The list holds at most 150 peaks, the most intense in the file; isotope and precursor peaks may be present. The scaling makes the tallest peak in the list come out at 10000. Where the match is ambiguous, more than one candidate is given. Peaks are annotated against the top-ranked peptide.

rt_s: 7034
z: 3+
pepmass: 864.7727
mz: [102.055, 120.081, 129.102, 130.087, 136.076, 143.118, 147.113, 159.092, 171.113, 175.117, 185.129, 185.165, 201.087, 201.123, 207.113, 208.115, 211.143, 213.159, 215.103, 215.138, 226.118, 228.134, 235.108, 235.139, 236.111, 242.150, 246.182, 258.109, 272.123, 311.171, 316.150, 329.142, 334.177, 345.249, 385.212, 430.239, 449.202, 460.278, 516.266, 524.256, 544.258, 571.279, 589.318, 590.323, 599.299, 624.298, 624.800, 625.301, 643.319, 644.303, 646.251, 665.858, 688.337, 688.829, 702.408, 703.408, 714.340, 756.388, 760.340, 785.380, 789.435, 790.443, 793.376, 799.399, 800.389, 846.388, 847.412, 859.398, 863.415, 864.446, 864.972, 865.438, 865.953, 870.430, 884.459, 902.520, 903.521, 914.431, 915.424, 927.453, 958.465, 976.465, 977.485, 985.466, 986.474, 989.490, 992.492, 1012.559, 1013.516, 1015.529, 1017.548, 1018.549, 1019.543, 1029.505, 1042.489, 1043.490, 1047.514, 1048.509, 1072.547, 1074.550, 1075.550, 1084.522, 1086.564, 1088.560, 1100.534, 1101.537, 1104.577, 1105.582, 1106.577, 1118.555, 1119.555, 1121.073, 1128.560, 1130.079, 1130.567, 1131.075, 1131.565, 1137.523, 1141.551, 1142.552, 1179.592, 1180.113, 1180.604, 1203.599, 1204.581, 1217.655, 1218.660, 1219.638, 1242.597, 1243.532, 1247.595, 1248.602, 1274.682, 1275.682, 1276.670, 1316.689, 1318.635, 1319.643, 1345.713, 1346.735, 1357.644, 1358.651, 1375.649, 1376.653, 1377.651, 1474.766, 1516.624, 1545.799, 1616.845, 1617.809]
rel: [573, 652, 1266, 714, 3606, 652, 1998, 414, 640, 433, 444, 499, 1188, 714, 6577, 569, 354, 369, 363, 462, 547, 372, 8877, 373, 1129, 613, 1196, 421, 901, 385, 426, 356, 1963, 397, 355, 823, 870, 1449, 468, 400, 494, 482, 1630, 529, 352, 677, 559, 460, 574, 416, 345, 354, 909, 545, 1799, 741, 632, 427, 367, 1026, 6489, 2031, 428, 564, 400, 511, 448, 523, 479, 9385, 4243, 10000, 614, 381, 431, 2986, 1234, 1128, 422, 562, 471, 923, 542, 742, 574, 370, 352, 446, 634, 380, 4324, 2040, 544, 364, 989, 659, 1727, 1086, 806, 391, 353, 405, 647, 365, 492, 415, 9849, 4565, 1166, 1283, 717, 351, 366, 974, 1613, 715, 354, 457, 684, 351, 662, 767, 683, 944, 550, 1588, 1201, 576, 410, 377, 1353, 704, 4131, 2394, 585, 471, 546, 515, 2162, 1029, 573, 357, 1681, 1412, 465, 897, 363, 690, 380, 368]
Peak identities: 147.113 (y1), 246.182 (y2), 345.249 (y3), 460.278 (y4), 589.318 (y5), 702.408 (y6), 789.435 (y7), 902.520 (y8), 1017.548 (y9), 1104.577 (y10), 1217.655 (y11), 1274.682 (y12), 1345.713 (y13), 1474.766 (y14), 1545.799 (y15), 1616.845 (y16), 1072.547 (y21++), 1130.079 (y22++), 1179.592 (y23++), 235.108 (b2), 334.177 (b3), 449.202 (b4), 976.465 (b9), 1047.514 (b10), 524.256 (b10++), 1118.555 (b11), 1247.595 (b12), 624.298 (b12++), 1318.635 (b13), 1375.649 (b14), 688.337 (b14++), 129.102 (y1-H2O), 130.087 (y1-NH3), 1086.564 (y10-H2O), 1121.073 (y22-H2O++), 958.465 (b9-H2O), 1029.505 (b10-H2O), 1100.534 (b11-H2O), 1357.644 (b14-H2O), 207.113 (a2), 143.118 (int. GL-CO), 171.113 (int. GL), 185.129 (int. LA), 201.087 (int. AE), 201.123 (int. LS), 215.103 (int. VD), 242.150 (int. AGL), 258.109 (int. EAG), 272.123 (int. AAE), 316.150 (int. LSD), 102.055 (Imm-E), 136.076 (Imm-Y), 208.115 (a2 M+1), 236.111 (b2 M+1), 590.323 (y5 M+1), 624.800 (b12++ M+1), 625.301 (b12++ M+2), 703.408 (y6 M+1), 790.443 (y7 M+1), 903.521 (y8 M+1), 1018.549 (y9 M+1), 1048.509 (b10 M+1), 1101.537 (b11-H2O M+1), 1105.582 (y10 M+1), 1106.577 (y10 M+2), 1119.555 (b11 M+1), 1218.660 (y11 M+1), 1248.602 (b12 M+1), 1275.682 (y12 M+1), 1319.643 (b13 M+1), 1358.651 (b14-H2O M+1), 1376.653 (b14 M+1), 1377.651 (b14 M+2)
Best hit: AYVDN[Deamidated]GNKLAAEAGLSDLSLEDVVK
Probability: 55%
Next best: AYVDNGN[Deamidated]KLAAEAGLSDLSLEDVVK (prob. 45%)
Same sequence; the site is what is uncertain.
Observed mass: 2591.296 Da

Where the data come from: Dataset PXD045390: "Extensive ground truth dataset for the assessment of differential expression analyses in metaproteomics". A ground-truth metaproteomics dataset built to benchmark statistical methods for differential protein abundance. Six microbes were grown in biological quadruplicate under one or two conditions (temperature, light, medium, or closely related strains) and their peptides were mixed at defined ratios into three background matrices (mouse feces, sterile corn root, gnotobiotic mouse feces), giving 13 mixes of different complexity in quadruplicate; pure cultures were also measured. The digesting enzyme was trypsin. Precursors were fragmented using HCD; instrument: Orbitrap Exploris 480.